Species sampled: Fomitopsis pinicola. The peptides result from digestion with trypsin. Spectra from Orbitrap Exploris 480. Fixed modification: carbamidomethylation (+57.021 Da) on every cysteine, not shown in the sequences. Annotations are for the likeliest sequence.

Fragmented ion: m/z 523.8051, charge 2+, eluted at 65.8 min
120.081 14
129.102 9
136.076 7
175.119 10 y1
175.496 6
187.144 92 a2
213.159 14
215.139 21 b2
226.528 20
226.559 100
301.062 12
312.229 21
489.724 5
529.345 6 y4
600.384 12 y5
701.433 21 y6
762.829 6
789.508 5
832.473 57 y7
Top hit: TIMTALLQR
Probability correct: 99%
Mods: none
Formula: C45H83N13O13S
Theoretical neutral mass: 1045.5954 Da
Precursor error: +0.2 ppm
Matched intensity: 50%
Stretches of unproven order: T1-I2, L6-Q8